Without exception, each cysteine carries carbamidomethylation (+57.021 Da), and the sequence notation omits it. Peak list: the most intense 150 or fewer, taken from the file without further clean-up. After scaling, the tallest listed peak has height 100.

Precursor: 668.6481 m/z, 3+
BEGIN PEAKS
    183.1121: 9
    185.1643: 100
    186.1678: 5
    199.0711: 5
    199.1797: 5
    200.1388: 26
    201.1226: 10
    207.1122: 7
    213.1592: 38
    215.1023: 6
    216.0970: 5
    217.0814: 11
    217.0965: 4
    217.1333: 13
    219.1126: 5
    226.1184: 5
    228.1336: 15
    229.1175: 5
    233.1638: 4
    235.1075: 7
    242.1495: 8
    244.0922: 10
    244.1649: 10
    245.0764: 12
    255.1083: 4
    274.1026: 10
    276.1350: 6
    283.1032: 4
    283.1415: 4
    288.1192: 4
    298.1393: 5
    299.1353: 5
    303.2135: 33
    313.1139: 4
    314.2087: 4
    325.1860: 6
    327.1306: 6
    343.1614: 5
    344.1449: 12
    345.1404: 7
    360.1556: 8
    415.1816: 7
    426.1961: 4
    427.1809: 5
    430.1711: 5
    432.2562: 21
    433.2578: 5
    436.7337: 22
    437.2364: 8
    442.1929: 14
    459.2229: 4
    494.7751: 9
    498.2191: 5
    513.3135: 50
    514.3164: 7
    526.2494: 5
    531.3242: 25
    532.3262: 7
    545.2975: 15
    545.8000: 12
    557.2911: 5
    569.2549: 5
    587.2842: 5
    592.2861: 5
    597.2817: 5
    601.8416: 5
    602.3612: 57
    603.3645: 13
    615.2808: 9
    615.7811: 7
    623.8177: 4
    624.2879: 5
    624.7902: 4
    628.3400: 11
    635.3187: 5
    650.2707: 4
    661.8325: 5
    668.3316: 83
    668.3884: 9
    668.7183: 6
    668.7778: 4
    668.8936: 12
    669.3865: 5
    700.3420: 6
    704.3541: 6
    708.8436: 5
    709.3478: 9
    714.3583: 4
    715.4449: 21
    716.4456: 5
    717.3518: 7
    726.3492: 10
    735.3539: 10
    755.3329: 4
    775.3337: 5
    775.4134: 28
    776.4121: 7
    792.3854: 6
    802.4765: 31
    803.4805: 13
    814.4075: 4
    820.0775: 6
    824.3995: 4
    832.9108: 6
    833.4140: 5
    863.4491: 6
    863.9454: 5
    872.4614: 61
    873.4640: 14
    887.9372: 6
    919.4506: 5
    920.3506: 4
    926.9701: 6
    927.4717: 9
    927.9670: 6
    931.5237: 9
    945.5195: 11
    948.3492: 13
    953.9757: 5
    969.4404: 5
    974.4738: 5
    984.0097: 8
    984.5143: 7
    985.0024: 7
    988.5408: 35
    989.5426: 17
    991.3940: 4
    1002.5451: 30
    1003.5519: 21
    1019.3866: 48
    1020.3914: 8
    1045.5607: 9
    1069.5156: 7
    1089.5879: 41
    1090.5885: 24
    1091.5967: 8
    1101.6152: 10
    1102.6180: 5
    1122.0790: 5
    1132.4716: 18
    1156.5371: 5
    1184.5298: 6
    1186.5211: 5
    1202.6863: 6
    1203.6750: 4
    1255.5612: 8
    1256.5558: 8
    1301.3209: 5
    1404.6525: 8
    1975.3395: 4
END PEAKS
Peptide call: TVDDHCGYALPFDPLQR (90%)
Mods: only the fixed ones
Theoretical neutral mass: 2002.9207 Da
Mass error: +0.9 ppm
Share of listed intensity explained: 20%
Bond coverage: 7 of 16
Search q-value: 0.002
From protein: Fatty acid hydroxylase domain-containing protein (CTHT_0070010, G0SHH2)
Position in protein: 283-299
Species: Chaetomium thermophilum
Marked peaks:
y4	513.31
y5	628.34
y6	775.41
y7	872.46
y7++	436.73
b2	201.12
b8	948.35
b9	1019.39
b10	1132.47
b2-H2O	183.11
b3-H2O	298.14
a8	920.35
a9	991.39
internal-PFD	360.16
y7++ 13C	437.24
y4 13C	514.32
y6 13C	776.41
y7 13C	873.46
b9 13C	1020.39

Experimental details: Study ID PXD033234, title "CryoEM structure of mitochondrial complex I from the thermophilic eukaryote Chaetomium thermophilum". Taxonomy: Thermochaetoides thermophila. Conditions of this sample: material: purified mitochondrial complex I. Proteolytic enzyme: trypsin. The measurements used Orbitrap Fusion Lumos as the mass spectrometer and HCD for fragmentation.